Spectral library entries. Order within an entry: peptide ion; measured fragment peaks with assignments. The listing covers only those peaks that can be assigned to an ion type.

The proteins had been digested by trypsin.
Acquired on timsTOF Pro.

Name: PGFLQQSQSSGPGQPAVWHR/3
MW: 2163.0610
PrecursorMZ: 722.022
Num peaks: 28
274.150 3 a3+
283.135 4 internal-PGQ
383.206 14 y6++
415.230 6 b4+
438.719 5 y7-NH3++
498.253 13 y3+
524.275 7 y9++
543.287 7 b5+
552.784 9 y10++
597.312 4 y4+
668.357 9 y5+
671.342 14 b6+
716.013 5 precursor-H2O+++
716.346 13 precursor-NH3+++
758.373 8 b7+
765.407 100 y6+
866.410 3 y16-H2O++
868.423 3 b8-H2O+
893.458 6 y7+
950.491 4 y8+
1033.991 4 y19++
1047.539 4 y9+
1099.498 4 b11-H2O+
1104.547 3 y10+
1117.513 16 b11+
1191.576 3 y11+
1271.583 3 b13+
1272.592 3 b13+ M+1
Match probability: 99%